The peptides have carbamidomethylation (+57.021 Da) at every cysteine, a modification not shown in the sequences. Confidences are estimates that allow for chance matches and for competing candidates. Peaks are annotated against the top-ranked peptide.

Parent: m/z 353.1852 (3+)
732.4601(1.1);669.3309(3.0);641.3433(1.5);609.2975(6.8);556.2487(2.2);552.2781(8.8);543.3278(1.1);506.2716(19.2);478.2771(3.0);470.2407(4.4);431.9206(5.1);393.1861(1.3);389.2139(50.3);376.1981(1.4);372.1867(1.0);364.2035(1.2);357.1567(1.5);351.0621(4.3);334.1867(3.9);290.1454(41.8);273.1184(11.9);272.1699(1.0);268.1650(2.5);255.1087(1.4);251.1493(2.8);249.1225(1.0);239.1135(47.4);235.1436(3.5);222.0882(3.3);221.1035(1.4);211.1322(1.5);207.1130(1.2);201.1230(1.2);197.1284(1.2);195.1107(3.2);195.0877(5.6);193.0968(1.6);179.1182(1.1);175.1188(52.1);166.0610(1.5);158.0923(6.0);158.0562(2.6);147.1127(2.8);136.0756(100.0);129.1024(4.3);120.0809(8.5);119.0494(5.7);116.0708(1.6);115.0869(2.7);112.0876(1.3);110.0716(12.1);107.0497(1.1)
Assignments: y1 +R 175.1188, y2 +D 290.1454, y3 +V 389.2139, y3²⁺ 195.1107, y4 +Y 552.2781, y5 +G 609.2975, b2 +TH 239.1135, b5 +LPG 506.2716, b6 +Y 669.3309, y1-NH3 158.0923, y2-NH3 273.1184, y3-NH3 372.1867, y8-NH3²⁺ 470.2407, b2-H2O 221.1035, b3-H2O 334.1867, a5 478.2771, a6 641.3433, int HL 251.1493, int LPG 268.1650, imm(H) 110.0716, imm(R-NH3) 112.0876, imm(Y) 136.0756
Possible peptides: {"THLPGYVDR": "99%"}
Modifications: none
Formula: C47H72N14O14
Calculated mass: 1056.5352 Da
Precursor mass error: -1.4 ppm
Bond coverage: 6 of 8
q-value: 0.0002
Neutral mass: 1056.534 Da
Order not fixed by the main ion series: T1-H2, L3-P4

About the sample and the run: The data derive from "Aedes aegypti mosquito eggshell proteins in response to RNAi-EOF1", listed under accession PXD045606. The sample material stems from Aedes aegypti aegypti. Aedes aegypti females were injected with dsRNA against eggshell organizing factor 1 (EOF1) or a firefly luciferase control, then blood fed. Eggshells from mature follicles were isolated and their proteins compared by proteomics to find proteins changed by EOF1 knockdown. Sample details: material: eggshell from mature ovarian follicles; extract: 6 M guanidine hydrochloride extraction, gel band; time: 4 days after blood meal. Proteins were cut into peptides with trypsin. Data acquired on Q Exactive Plus.